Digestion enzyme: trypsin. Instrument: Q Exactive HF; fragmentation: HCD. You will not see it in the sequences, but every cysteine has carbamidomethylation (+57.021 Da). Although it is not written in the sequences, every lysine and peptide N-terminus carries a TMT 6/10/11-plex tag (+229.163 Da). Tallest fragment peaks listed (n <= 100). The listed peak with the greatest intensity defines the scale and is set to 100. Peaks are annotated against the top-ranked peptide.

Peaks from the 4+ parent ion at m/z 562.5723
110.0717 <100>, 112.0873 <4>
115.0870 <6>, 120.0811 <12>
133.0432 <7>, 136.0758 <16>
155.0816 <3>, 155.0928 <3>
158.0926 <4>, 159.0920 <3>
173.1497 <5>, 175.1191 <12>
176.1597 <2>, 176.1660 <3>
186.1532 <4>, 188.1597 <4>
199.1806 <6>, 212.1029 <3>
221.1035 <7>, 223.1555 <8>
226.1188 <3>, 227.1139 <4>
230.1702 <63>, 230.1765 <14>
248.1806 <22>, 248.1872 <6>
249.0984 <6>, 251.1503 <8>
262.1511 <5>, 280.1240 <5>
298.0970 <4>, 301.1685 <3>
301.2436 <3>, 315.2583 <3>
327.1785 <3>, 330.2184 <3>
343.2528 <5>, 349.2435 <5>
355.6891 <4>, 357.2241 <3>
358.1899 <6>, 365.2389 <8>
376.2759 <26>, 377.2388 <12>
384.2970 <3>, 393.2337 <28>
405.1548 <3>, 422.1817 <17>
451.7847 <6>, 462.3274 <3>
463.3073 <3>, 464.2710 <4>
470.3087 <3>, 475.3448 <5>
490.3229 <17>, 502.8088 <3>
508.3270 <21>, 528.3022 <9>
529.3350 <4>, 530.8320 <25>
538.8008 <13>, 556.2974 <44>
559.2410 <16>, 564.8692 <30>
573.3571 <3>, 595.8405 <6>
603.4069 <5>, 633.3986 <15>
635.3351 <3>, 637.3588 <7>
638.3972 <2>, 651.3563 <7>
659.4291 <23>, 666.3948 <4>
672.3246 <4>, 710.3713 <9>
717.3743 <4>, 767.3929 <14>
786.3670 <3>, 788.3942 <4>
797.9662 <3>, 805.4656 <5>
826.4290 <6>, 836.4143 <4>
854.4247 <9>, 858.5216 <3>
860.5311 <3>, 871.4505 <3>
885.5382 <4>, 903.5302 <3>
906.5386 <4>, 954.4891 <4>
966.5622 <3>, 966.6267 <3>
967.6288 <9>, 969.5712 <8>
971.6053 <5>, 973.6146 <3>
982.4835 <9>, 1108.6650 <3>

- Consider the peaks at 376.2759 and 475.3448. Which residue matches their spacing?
  The residue matching the gap of 99.0689 is valine (V), residue mass 99.0684.

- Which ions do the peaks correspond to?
  y1 +K 376.2759; y2 +V 475.3448; y4 +PS 659.4291; y4 2+ 330.2184; y6 2+ +SR 451.7847; y7 2+ +I 508.3270; y8 2+ +L 564.8692; y9 2+ +H 633.3986; y13 2+ 797.9662; b1 +Y 393.2337; b2 +Y 556.2974; b4 +PG 710.3713; b5 +G 767.3929; b6 +S 854.4247; b7 +Q 982.4835; y6-NH3 885.5382; b3-H2O 635.3351; b6-H2O 836.4143; a1 365.2389; a2 528.3022; a6 826.4290; a7 954.4891; int PG 155.0816; int PGG 212.1029; int HL-CO 223.1555; int HL 251.1503; int ISR 357.2241; int LISR 470.3087; imm(H) 110.0717; imm(R-NH3) 112.0873; imm(Y) 136.0758; intact tag 230.1702

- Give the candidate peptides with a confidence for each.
  - YYPGGSQHLISRPSVK (0.99)

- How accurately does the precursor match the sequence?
  The theoretical value, m/z 562.5717, yields a relative error of +1.0 ppm.